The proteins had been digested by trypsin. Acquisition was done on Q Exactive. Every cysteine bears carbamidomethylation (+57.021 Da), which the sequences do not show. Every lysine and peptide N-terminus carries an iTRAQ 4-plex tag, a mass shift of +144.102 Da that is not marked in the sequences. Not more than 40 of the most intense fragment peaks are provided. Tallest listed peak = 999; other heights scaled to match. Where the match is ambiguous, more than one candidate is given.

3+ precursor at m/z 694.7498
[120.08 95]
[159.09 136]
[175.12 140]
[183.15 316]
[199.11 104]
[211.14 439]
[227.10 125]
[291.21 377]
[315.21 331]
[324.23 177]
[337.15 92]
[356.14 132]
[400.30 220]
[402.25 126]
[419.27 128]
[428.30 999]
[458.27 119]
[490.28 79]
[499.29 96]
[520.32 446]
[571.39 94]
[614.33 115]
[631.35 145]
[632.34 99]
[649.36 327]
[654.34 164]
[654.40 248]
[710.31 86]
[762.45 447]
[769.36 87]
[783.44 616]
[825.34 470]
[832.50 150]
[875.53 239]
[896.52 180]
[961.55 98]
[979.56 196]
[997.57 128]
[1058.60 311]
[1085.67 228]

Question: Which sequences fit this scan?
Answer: GLLPEELTPLILETQK
Match probability: 99%

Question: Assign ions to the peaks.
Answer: y1 = 291.21, y2 = 419.27, y3 = 520.32, y4 = 649.36, y5 = 762.45, y6 = 875.53, y8 = 1085.67, b2 = 315.21, b3 = 428.30, b5 = 654.40, b6 = 783.44, b7 = 896.52, b8 = 997.57, y2-17 = 402.25, y4-18 = 631.35, y4-17 = 632.34, b8-18 = 979.56, a3 = 400.30, int(LP-28) = 183.15, int(TP) = 199.11, int(LP) = 211.14, int(PE) = 227.10, int(LLP) = 324.23, int(PEE) = 356.14

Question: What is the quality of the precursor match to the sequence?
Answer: By calculation the m/z is 694.7482, which means an error of +2.3 ppm.

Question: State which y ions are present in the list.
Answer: y1, y2, y3, y4, y5, y6 and y8.

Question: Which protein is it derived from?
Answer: Electron transfer flavoprotein subunit alpha, mitochondrial (Etfa, Q99LC5), residues 86 to 101.